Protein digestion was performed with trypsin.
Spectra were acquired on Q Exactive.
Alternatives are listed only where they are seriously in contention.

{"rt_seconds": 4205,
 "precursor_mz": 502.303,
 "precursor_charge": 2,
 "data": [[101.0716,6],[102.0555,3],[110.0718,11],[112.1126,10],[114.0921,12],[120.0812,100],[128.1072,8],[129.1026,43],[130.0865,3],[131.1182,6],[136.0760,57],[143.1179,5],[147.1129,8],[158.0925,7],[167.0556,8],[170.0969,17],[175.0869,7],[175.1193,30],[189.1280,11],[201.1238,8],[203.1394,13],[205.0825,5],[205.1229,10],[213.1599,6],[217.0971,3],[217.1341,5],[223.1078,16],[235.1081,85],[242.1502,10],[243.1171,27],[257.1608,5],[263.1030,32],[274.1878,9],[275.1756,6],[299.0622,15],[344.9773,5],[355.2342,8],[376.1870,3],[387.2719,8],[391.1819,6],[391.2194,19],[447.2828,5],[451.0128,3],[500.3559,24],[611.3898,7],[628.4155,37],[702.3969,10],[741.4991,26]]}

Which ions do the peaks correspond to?
175.1193: y_1+
274.1878: y_2+
387.2719: y_3+
500.3559: y_4+
628.4155: y_5+
741.4991: y_6+
263.1030: b_2+
376.1870: b_3+
158.0925: y_1-NH3+
257.1608: y_2-NH3+
611.3898: y_5-NH3+
235.1081: a_2+
213.1599: int LV
242.1502: int IQ
355.2342: int IQL
101.0716: imm Q
120.0812: imm F

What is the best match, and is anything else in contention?
DFIQLLVR
Estimated probability: 99%
Lower-ranked matches: none

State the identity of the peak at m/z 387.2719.
Ion: y_3+. m/z: 387.2719. Corresponds to the last 3 residues (LVR), charge 1+.

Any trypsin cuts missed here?
None.

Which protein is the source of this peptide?
10-formyltetrahydrofolate dehydrogenase (ALDH1L1, H9H007), residues 398 to 405.